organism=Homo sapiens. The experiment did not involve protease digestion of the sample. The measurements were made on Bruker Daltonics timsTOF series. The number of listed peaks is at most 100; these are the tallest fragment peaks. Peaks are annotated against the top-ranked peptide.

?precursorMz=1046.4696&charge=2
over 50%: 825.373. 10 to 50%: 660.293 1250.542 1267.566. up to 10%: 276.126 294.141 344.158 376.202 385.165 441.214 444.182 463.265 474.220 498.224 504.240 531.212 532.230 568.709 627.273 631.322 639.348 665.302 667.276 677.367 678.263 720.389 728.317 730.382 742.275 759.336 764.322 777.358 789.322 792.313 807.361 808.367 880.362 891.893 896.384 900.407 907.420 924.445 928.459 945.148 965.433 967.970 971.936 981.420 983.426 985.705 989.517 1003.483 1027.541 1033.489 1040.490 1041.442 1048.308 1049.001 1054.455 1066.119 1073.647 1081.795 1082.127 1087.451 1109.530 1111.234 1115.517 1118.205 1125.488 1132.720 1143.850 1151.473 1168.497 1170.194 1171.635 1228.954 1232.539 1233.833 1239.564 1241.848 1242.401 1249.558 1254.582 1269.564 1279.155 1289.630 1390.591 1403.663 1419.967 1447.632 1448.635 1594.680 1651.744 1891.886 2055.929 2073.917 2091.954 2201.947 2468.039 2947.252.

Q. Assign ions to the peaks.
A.
294.141  y2
344.158  b4
385.165  PTEG internal
441.214  y3
498.224  y4
531.212  b6-17
532.230  PTEGF internal
627.273  y5
660.293  PTEGFQ internal
678.263  b7-17
728.317  y6
792.313  b8-17
807.361  y7-18
808.367  y7-17
825.373  y7
896.384  b9
907.420  y8-17
924.445  y8
965.433  b10-18
983.426  b10
1054.455  b11
1109.530  y10
1151.473  b12-17
1168.497  b12
1239.564  a13
1249.558  b13-18
1250.542  b13-17
1267.566  b13
1447.632  b15-18
1448.635  b15-17
1594.680  b16
1651.744  b17
2091.954  precursor

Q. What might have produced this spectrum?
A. QGGTFGFNSSANVPTEGFQF [firm, 99%]

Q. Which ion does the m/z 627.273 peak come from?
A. m/z 627.273: y5, the last 5 residues (EGFQF), charge 1+.

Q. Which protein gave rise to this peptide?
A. Importin subunit alpha-3 (KPNA4, O00629), residues 502 to 521.